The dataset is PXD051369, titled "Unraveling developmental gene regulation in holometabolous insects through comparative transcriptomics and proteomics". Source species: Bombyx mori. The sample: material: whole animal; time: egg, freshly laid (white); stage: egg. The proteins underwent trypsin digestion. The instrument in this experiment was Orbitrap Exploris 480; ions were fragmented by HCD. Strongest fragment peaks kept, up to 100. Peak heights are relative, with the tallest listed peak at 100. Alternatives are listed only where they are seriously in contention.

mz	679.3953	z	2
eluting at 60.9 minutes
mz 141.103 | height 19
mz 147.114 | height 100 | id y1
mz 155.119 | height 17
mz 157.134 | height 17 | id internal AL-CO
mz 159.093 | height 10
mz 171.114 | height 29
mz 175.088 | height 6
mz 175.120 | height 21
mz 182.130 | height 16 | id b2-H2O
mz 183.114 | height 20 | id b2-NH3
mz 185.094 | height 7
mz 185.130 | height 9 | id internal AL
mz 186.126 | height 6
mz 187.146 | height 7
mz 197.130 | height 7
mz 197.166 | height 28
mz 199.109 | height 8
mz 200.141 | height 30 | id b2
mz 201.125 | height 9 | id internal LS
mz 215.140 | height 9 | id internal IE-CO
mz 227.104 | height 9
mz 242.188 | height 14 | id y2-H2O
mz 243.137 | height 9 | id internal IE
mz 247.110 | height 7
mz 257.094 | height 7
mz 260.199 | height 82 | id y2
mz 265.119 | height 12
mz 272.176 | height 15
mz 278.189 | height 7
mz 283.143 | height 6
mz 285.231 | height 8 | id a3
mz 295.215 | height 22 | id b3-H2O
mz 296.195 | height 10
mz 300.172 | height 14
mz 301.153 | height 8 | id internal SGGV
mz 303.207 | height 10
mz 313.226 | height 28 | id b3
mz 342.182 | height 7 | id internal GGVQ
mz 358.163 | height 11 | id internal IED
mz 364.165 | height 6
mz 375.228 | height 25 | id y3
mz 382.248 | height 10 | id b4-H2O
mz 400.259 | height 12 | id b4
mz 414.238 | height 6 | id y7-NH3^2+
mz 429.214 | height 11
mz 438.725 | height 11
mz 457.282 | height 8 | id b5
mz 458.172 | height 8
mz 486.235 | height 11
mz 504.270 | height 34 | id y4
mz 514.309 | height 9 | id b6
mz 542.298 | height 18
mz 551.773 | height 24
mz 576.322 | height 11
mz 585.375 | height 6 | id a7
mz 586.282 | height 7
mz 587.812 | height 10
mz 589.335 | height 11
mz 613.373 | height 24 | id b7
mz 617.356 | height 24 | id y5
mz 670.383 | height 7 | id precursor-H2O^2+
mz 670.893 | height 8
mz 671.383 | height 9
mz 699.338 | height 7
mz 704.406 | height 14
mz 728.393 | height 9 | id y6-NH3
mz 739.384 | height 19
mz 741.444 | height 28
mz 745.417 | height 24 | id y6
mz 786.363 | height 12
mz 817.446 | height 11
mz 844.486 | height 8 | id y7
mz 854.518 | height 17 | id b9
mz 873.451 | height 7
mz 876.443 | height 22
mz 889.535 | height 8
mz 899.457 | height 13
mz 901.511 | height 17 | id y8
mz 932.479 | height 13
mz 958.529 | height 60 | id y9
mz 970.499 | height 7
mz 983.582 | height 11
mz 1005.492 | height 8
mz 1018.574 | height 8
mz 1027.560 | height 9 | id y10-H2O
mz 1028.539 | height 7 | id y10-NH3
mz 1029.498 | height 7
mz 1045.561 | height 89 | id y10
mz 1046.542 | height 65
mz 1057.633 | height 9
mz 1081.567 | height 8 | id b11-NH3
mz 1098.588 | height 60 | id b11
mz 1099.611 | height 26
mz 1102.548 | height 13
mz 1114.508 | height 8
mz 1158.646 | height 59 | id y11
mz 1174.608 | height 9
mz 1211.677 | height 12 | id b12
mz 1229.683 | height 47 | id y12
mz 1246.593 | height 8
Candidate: KALSGGVQIEDLK (confident, 99%)
Mods: none; Molecular formula: C59H104N16O20; Monoisotopic mass: 1356.7613 Da; Explained intensity: 57%; Bond coverage: 12 of 12; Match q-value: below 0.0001; From protein: FK506-binding protein (FKBP45, Q4JI71); Position in protein: 292-304